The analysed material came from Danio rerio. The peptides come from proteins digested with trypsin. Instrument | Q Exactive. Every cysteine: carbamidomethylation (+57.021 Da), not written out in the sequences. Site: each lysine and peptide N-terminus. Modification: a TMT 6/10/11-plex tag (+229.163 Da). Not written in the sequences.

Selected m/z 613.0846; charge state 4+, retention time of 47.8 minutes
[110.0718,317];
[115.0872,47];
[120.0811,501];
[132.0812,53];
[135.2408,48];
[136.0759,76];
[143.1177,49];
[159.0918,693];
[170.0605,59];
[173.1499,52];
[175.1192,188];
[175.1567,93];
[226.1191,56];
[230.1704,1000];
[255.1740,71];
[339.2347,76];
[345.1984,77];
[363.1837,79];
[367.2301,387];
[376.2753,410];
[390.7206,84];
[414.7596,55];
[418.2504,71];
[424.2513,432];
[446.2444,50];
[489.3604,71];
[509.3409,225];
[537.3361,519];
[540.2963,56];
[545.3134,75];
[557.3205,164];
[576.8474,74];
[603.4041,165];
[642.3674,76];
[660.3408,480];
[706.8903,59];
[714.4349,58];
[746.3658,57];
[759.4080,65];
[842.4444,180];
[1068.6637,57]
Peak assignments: 175.12 (y1 +R) | 557.32 (y4 +PWV) | 576.85 (y7^2 +HTK) | 642.37 (y8^2 +M) | 706.89 (y9^2 +E) | 367.23 (b1 +H) | 424.25 (b2 +G) | 537.34 (b3 +L) | 390.72 (b5^2 +WG) | 540.30 (y4-17) | 339.23 (a1) | 509.34 (a3) | 110.07 (imm. H) | 159.09 (imm. W) | 230.17 (whole tag)
Potential peptides:
#1 HGLWGSGLEMHTKPWVR (secure)
Elemental formula: C107[13C]8H175N29[15N]2O26S
Theoretical neutral mass: 2448.3254 Da
Mass error: -6.6 ppm
Share of listed intensity explained: 59%
Backbone bonds with an ion: 9 of 16
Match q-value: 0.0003
Protein match: Betaine--homocysteine S-methyltransferase 1 (bhmt, Q32LQ4)
Residues: 323-339
Organism: Danio rerio
Neutral mass: 2448.309 Da
Residues whose order the peaks leave open: W4-G5, S6-L8, H11-K13, P14-V16
Further peaks fit a co-eluting peptide: DTVDVTFPQNIK (3+), giving 376.28 (y1) | 446.24 (b2) | 489.36 (y2) | 545.31 (b3) | 603.40 (y3) | 660.34 (b4) | 759.41 (b5)